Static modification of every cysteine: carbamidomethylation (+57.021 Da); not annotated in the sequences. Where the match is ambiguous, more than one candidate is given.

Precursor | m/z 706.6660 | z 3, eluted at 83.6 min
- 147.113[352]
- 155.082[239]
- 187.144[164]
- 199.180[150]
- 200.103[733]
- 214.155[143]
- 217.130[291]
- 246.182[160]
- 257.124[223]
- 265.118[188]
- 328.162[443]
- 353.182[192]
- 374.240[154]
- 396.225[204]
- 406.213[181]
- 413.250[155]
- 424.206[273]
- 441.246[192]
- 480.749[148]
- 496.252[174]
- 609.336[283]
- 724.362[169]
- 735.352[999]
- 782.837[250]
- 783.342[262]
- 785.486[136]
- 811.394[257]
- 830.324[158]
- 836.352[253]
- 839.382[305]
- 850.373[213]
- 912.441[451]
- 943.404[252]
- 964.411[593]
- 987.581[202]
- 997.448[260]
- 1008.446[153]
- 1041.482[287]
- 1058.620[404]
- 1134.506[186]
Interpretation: AGAQIIGVNCHFDPMTCVK
Probability correct: 0.99
Modified residues: only the fixed ones; Formula: C90H144N26O27S3; Theoretical neutral mass: 2116.9856 Da; Precursor mass error: -4.5 ppm; Intensity explained: 45%; Cleavages seen: 11 of 18; Neutral mass: 2116.976 Da; Order not shown by the fragments: A1-A3, G7-C10, P14-T16
Annotation: {"735.352": "y6", "200.103": "b3", "328.162": "b4", "147.113": "y1", "839.382": "y14 2+", "783.342": "y13 2+ iso1", "997.448": "y8", "782.837": "y13 2+", "257.124": "int. GAQ", "850.373": "y7", "441.246": "b5", "1134.506": "y9", "406.213": "y3", "246.182": "y2", "413.250": "a5"}

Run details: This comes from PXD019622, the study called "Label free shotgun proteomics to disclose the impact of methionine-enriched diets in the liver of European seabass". Source species: Dicentrarchus labrax. The sample: material: liver; time: 85 days of feeding. Digestion protease: trypsin. Acquisition instrument: Q Exactive.